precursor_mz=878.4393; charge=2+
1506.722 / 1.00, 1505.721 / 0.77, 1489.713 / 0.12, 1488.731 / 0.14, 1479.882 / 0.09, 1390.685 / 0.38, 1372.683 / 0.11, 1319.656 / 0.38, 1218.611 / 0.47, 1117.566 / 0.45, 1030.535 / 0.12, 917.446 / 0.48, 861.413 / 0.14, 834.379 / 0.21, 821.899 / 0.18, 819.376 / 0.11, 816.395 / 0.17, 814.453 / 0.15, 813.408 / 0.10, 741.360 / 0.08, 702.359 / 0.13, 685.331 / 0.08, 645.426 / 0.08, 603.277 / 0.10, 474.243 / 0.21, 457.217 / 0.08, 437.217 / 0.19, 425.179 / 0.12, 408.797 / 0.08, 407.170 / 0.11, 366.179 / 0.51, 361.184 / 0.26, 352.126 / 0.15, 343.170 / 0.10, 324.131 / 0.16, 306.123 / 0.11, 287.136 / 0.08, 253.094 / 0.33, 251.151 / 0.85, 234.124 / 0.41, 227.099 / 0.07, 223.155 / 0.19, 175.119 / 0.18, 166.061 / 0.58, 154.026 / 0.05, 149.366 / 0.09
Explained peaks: y1 +R 175.119 | y4 +NAN 474.243 | y5 +E 603.277 | y6 +V 702.359 | y7 +N 816.395 | y8 +T 917.446 | y9 +I 1030.535 | y10 +S 1117.566 | y11 +T 1218.611 | y12 +T 1319.656 | y13 +A 1390.685 | y14 +D 1505.721 | y15++ +H 821.899 | b2 +IH 251.151 | b3 +D 366.179 | b4 +A 437.217 | y3-NH3 343.170 | y4-NH3 457.217 | y6-NH3 685.331 | y13-H2O 1372.683 | a2 223.155 | int HD 253.094 | int HDA 324.131 | int HDAT 425.179 | y14 isotope 1506.722
Ranking:
* IHDATTSITNVENANR, probability 0.99
PTMs: none
Calculated mass: 1754.8547 Da
Mass error: +5.3 ppm
Intensity explained: 71%
Backbone bonds with an ion: 13 of 15

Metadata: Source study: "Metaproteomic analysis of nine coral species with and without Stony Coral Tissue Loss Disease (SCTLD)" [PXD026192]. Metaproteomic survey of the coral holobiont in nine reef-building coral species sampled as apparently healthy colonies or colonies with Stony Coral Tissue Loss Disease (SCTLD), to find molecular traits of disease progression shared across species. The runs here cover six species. Conditions of this sample: organism: Pseudodiploria strigosa; material: coral nubbin (tissue with skeleton). The protease here was trypsin. The mass spectrometer used for acquisition was Orbitrap Fusion Lumos.